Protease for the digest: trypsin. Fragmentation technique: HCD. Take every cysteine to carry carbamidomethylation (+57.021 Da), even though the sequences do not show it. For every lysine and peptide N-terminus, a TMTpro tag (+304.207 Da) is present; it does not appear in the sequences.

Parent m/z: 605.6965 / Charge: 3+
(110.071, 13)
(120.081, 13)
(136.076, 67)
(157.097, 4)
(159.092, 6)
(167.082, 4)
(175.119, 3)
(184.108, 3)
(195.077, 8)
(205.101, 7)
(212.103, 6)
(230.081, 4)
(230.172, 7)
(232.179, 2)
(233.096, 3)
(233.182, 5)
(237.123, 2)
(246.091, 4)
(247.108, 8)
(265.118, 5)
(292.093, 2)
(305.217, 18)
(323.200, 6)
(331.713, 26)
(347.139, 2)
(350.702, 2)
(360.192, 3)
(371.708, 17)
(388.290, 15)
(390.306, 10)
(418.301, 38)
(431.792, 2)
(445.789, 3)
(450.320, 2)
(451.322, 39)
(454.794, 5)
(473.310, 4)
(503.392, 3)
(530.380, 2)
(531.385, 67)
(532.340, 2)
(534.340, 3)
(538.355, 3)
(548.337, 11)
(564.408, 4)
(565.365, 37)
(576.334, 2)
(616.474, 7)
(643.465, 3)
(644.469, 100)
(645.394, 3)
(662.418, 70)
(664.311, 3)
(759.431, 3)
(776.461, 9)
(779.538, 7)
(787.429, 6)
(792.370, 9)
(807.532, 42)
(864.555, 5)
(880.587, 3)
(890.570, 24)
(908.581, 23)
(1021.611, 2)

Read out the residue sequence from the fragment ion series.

The precursor at m/z 605.6965, charge 3+, has a neutral mass of 1814.068 Da.

y ladder (C-terminus first), start = water + proton (19.018):
y1 451.322: +432.304 = K(+304.21)
y2 565.365: +114.043 = N
y3 662.418: +97.053 = P
y4 776.461: +114.043 = N
Remainder from the last y ion to MH+: 1038.61 = a stretch that the mass alone does not identify

Take a proton (1.007) as the start and read the b series from the N-terminus:
b1 418.301: +417.294 = L/I with the terminal +304.21
b2 531.385: +113.084 = L/I
b3 644.469: +113.084 = L/I
b4 807.532: +163.063 = Y
b5 908.581: +101.049 = T

Joining the ladders at b 908.581 and y 776.461: 131.04 = M

With a calculated mass of 1814.062 Da, ILLYTMNPNK is the matched peptide. Caveat: nothing in these steps tells L from I.

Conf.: 0.99
Fragment assignments: 136.076 imm. Y | 184.108 int. NP-CO | 205.101 int. TM-CO | 212.103 int. NP | 233.096 int. TM | 237.123 int. YT-CO | 246.091 int. MN | 247.108 int. YT-H2O | 265.118 int. YT | 305.217 whole tag | 323.200 y3-NH3²⁺ | 331.713 y3²⁺ | 347.139 int. TMN | 390.306 a1 | 418.301 b1 | 451.322 y1 | 503.392 a2 | 531.385 b2 | 548.337 y2-NH3 | 565.365 y2 | 616.474 a3 | 644.469 b3 | 645.394 y3-NH3 | 662.418 y3 | 759.431 y4-NH3 | 776.461 y4 | 779.538 a4 | 807.532 b4 | 880.587 a5 | 890.570 b5-H2O | 908.581 b5 | 1021.611 b6-H2O